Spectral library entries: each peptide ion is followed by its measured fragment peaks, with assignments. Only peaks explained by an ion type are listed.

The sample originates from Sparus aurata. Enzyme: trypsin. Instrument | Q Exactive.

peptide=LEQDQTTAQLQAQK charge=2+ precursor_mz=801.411
[129.102,82] y1-H2O
[130.086,61] y1-NH3
[147.112,99] y1
[215.138,66] a2
[243.133,79] b2
[346.206,57] y3
[474.266,38] y4
[587.344,57] y5
[736.360,100] y13-NH3++
[786.438,56] y7
[887.491,81] y8
[988.539,78] y9
[1231.624,56] y11
Chance of being right: 0.99

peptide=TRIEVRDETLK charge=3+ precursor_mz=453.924
[102.055,23] immonium E
[129.102,100] y1-H2O
[130.086,89] y1-NH3
[147.112,91] y1
[430.744,22] y7++
[435.741,28] b7++
[500.262,31] b8++
[541.780,23] b9-H2O++
[550.786,68] b9++
[607.327,33] b10++
Chance of being right: 0.99

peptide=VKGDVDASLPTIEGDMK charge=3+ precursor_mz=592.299
[129.102,76] y1-H2O
[130.086,21] y1-NH3
[147.112,43] y1
[278.152,51] y2
[286.138,17] internal VDA
[445.716,48] y8++
[450.199,27] y4
[579.241,34] y5
[613.279,29] internal PTIEGD
[692.324,40] y6
[754.368,34] b8-H2O
[772.379,43] b8
[793.371,40] y7
[885.463,21] b9
[890.423,100] y8
Chance of being right: 0.99

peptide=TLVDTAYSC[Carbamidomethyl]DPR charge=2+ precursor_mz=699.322
[136.075,11] immonium Y
[175.118,10] y1
[187.107,3] internal VD-CO
[187.143,65] a2
[197.127,3] b2-H2O
[215.102,4] internal VD
[215.138,46] b2
[217.081,3] internal DT
[255.143,5] y2-NH3
[272.170,100] y2
[298.138,3] internal VDT-H2O
[314.205,3] b3
[316.148,3] internal VDT
[634.257,10] y5
[797.320,15] y6
[868.356,12] y7
[969.403,11] y8
[1084.430,16] y9
[1183.499,12] y10
Chance of being right: 0.99

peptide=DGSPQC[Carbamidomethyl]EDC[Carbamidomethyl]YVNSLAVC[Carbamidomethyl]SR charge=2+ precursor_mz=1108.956
[175.118,27] y1
[226.117,88] internal PQ
[262.150,25] y2
[422.179,76] y3
[521.247,71] y4
[592.283,100] y5
[630.213,39] internal PQC[Carbamidomethyl]ED
[705.367,23] y6
[792.400,43] y7
[906.446,88] y8
[979.406,69] y16++
[1005.508,61] y9
[1168.565,45] y10
[1328.600,77] y11
[1443.624,66] y12
[1572.668,34] y13
[1732.704,88] y14
Chance of being right: 0.99